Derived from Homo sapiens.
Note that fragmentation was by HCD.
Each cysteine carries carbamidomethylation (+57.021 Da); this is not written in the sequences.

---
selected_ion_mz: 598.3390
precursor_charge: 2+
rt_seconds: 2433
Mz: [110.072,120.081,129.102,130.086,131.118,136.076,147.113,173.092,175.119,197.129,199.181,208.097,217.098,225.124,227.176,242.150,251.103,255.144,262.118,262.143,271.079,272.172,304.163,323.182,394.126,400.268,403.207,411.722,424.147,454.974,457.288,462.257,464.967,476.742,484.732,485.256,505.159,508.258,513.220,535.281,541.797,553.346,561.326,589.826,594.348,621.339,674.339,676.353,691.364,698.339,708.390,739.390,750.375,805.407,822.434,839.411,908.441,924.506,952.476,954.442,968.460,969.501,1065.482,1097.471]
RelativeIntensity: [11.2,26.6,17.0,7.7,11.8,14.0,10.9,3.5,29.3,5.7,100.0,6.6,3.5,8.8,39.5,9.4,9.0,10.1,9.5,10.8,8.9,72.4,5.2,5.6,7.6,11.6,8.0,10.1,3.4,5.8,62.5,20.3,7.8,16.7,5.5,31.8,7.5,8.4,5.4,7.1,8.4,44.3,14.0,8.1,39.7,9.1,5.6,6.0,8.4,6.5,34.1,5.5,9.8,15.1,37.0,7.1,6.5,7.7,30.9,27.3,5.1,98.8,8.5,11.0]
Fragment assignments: 175.12: y1 +R | 272.17: y2 +P | 400.27: y3 +K | 457.29: y4 +G | 594.35: y5 +H | 708.39: y6 +N | 822.43: y7 +N | 411.72: y7 2+ | 969.50: y8 +F | 485.26: y8 2+ | 541.80: y9 2+ +I | 227.18: b2 +LI | 739.39: b6 | 924.51: b8 +GK | 255.14: y2-NH3 | 691.36: y6-NH3 | 805.41: y7-NH3 | 403.21: y7-NH3 2+ | 952.48: y8-NH3 | 476.74: y8-NH3 2+ | 199.18: a2 | 589.83: p-NH3 2+ | 262.12: internal-FN | 323.18: internal-HGK | 513.22: internal-FNNH | 110.07: immonium H | 120.08: immonium F
Sequence: LIFNNHGKPR [near certain, 99%]
Modifications: none | Formula: C54H86N18O13 | Share of listed intensity explained: 67% | Source protein: AP-3 complex subunit sigma-1 (AP3S1, Q92572) | Organism: Homo sapiens | Measured neutral mass: 1194.663 Da | Residues whose order the peaks leave open: none